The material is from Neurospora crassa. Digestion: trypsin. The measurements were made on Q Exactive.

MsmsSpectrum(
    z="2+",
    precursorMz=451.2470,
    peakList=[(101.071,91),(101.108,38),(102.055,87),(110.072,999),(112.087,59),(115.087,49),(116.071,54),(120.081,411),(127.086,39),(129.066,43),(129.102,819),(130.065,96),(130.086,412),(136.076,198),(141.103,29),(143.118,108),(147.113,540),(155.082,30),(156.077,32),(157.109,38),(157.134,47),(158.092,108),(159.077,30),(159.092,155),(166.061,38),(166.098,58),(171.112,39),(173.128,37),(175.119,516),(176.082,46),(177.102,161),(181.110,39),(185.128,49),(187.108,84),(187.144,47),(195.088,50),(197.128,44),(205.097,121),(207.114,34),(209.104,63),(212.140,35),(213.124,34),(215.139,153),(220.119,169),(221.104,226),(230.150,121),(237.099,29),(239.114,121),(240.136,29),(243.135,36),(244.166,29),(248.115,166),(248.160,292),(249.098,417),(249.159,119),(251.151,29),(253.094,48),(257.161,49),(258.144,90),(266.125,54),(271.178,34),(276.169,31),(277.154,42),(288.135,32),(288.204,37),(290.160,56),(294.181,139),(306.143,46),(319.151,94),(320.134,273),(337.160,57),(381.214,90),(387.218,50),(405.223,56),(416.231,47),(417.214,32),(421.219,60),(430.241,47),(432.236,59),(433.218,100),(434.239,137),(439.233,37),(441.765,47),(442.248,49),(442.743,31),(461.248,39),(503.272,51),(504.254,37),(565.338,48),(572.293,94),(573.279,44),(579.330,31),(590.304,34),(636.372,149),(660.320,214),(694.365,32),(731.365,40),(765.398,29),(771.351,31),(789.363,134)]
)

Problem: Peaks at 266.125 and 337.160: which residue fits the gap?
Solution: Gap of 71.035 observed, consistent with residue mass 71.037 for alanine (A).

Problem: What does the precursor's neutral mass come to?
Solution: The neutral mass is 900.479 Da, from (m/z − 1.00728) × 2.

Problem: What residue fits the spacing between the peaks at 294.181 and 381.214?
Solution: A difference of 87.033 is observed; it matches serine (S), residue mass 87.032.

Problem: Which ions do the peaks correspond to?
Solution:
a1 101.07
K immonium 101.11
H immonium 110.07
F immonium 120.08
y1-H2O 129.10
y1-NH3 130.09
y1 147.11
internal-AL-CO 157.13
internal-AS 159.08
internal-HA-CO 181.11
internal-AL 185.13
internal-HA 209.10
b2-H2O 248.12
b2-NH3 249.10
b2 266.13
y2-H2O 276.17
y2-NH3 277.15
internal-ASF-H2O 288.14
y2 294.18
internal-ASF 306.14
b3-H2O 319.15
b3-NH3 320.13
b3 337.16
y3 381.21
y7 2+ 387.22
b4-H2O 432.24
b4-NH3 433.22
y4-H2O 434.24
p-H2O 2+ 442.25
b5-H2O 503.27
b5-NH3 504.25
y5 565.34
b6-H2O 590.30
y6 636.37

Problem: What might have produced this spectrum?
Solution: QHALASFK
Posterior probability: 99%
Close rivals: n/a

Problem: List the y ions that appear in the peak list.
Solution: y1, y2, y3, y5, y6 and y7.

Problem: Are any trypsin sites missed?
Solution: No.

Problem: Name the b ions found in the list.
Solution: b2 and b3.